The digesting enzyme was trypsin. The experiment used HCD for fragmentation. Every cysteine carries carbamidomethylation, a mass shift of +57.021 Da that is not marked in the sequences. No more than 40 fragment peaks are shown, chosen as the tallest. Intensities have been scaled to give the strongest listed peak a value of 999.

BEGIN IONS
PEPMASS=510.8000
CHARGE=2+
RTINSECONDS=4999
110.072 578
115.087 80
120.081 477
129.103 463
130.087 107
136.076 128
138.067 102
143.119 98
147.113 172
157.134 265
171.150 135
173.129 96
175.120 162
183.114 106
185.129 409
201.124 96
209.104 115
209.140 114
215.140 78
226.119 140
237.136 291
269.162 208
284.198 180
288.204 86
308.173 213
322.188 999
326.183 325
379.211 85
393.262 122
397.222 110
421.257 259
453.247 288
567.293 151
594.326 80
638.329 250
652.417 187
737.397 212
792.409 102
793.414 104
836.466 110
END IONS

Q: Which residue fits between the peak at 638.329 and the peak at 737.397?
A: They sit 99.068 apart, and that matches valine (V) (residue mass 99.068).

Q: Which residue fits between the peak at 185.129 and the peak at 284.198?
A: Peak-to-peak difference 99.069; matches valine (V), residue mass 99.068.

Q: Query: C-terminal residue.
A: Leucine or isoleucine (L/I).

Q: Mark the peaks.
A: 269.162 (y2), 453.247 (y4), 567.293 (y5), 638.329 (y6), 737.397 (y7), 836.466 (y8), 185.129 (b2), 284.198 (b3), 157.134 (a2), 110.072 (imm(H))

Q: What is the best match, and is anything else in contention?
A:
1. LAVVANPSHL	very strong, 99%

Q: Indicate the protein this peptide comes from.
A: 2-oxoglutarate dehydrogenase, mitochondrial (Ogdh1, A8JNU6), residues 362 to 371.